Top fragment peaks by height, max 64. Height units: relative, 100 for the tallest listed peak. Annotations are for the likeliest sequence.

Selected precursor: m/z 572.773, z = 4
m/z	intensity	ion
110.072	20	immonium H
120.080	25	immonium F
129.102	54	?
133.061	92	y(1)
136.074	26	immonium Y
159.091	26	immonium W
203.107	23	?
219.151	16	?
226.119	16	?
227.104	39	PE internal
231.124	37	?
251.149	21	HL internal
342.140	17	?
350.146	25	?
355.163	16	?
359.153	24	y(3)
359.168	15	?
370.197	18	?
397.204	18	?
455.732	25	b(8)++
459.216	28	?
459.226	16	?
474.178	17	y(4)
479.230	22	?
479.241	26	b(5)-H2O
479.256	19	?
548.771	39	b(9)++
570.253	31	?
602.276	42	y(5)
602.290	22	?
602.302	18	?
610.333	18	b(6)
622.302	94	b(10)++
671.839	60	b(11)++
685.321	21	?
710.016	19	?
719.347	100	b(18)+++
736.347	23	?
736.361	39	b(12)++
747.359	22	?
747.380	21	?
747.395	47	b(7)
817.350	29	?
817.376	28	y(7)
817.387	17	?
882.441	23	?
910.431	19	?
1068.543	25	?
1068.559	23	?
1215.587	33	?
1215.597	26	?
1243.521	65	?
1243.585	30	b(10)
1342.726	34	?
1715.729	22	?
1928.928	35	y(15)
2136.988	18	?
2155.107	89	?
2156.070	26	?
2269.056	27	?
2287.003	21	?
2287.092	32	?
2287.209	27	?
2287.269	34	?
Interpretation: SGSKHLHYWFVESQKDPEN (confidence 99%)
Formula: C103H146N28O32
Calculated mass: 2287.0658 Da
Share of listed intensity explained: 44%
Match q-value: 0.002
Organism: Homo sapiens
Order not fixed by the main ion series: S1-K4, H5-L6, S13-Q14, P17-E18

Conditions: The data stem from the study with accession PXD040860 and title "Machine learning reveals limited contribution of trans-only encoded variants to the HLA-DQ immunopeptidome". Derived from Homo sapiens. Sample conditions: run type: fraction series; strain: IHW09004; material: HLA-homozygous B lymphoblastoid cells; medium: RPMI with 15% fetal bovine serum and sodium pyruvate; extract: HLA-DQ-bound peptides (SPVL3 antibody affinity eluate); fraction: RP-HPLC fraction 20. The peptides were analyzed without enzymatic digestion. Note that the instrument was TripleTOF 5600.